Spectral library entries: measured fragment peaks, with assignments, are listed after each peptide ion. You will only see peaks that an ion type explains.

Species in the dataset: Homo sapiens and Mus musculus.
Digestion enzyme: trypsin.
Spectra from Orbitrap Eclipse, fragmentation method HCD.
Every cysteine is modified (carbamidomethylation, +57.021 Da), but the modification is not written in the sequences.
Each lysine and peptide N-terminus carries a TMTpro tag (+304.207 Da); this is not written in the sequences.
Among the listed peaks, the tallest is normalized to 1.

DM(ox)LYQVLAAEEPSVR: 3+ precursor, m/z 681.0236
<peaks>
136.076   1.00 imm Y
143.081   0.03 internal AA
157.133   0.05 internal LA-CO
158.092   0.06 y1-NH3
159.113   0.04 internal SV-CO
167.082   0.04 internal PS-H2O
175.119   0.24 y1
185.092   0.04 internal PS
185.128   0.06 internal LA
185.165   0.04 internal VL-CO
187.108   0.03 internal SV
200.139   0.07 internal QV-CO
201.087   0.06 internal AE
213.160   0.05 internal VL
228.134   0.05 internal QV
257.161   0.05 y2-NH3
259.093   0.04 internal EE
266.150   0.07 internal PSV-H2O
272.124   0.03 internal AAE
274.187   0.03 y2
284.161   0.05 internal PSV
292.129   0.20 internal YQ
305.214   0.06 whole tag
330.130   0.03 internal AEE
344.193   0.03 y3-NH3
420.242   0.33 b1
440.262   0.04 y4-H2O
441.246   0.31 y4-NH3
458.273   0.85 y4
503.279   0.15 b2-CH4SO
567.277   0.90 b2
569.304   0.05 y5-H2O
570.290   0.03 y5-NH3
587.315   0.33 y5
616.363   0.23 b3-CH4SO
652.366   0.28 a3
698.347   0.05 y6-H2O
716.357   0.30 y6
779.426   0.17 b4-CH4SO
787.395   0.54 y7
815.429   0.11 a4
840.420   0.03 y8-H2O
843.424   0.57 b4
858.431   0.85 y8
907.484   0.19 b5-CH4SO
953.505   0.03 y9-H2O
1006.556   0.04 b6-CH4SO
1070.578   0.27 y10
1181.617   0.04 y11-NH3
1198.642   0.12 y11
</peaks>
P(correct): 0.99